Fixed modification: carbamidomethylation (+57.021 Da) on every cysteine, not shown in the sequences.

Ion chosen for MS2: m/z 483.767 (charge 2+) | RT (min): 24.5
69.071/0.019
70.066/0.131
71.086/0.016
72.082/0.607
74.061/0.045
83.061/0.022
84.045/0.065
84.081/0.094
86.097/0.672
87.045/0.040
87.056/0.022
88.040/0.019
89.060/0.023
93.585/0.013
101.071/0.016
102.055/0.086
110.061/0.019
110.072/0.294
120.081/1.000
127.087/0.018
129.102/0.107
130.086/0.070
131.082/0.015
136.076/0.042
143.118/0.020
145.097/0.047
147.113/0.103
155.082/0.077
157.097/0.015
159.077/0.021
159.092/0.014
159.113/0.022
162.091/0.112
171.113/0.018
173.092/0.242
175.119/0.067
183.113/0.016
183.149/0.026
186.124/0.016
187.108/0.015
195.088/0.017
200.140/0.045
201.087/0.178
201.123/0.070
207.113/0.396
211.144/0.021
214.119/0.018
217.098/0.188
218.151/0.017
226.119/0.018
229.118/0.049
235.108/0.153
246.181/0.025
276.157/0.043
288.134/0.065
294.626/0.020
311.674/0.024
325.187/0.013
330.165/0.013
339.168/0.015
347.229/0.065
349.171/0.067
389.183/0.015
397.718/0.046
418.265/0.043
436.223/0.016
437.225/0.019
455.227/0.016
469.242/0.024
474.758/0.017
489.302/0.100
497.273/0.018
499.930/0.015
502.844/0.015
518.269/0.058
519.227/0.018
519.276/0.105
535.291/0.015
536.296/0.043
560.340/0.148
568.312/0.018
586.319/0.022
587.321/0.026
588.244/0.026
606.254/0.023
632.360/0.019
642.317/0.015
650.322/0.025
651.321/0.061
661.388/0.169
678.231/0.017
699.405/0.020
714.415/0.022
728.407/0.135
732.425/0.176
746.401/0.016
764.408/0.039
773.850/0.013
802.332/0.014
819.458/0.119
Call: FSATAAATVK [0.99]
Modifications: none; Calculated monoisotopic mass: 965.5182 Da; Cleavages seen: 9 of 9; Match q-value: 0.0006; Measured neutral mass: 965.519 Da; Specificity: one end was not made by the enzyme; Residues the ladder does not order: none
Fragment annotation:
y1 +K: 147.113
y2 +V: 246.181
y3 +T: 347.229
y4 +A: 418.265
y5 +A: 489.302
y6 +A: 560.340
y7 +T: 661.388
y8 +A: 732.425
y9 +S: 819.458
b2 +FS: 235.108
y1-H2O: 129.102
y1-NH3: 130.086
y8-H2O: 714.415
b2-H2O: 217.098
b3-H2O: 288.134
b4-H2O: 389.183
a2: 207.113
precursor-H2O 2+: 474.758
internal-SA-CO: 131.082
internal-AT-CO: 145.097
internal-AT-H2O: 155.082
internal-SA: 159.077
internal-AT: 173.092
internal-TV-H2O: 183.113
internal-TV: 201.123
internal-AAA: 214.119
imm V: 72.082
imm T: 74.061
imm K-NH3: 84.081
imm F: 120.081

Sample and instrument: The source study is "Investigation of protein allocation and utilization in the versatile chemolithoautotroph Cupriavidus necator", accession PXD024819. Species sampled: Cupriavidus necator H16. Recorded for this sample: strain: H16 (DSM 428); genome: GCA_000009285.2; material: whole cells; setting: chemostat steady state; medium: minimal medium, ammonium limitation (fructose carbon source); dilution rate: 0.20 per hour. The proteins underwent trypsin digestion. Peptides were fragmented with HCD and the spectra were recorded on Q Exactive HF.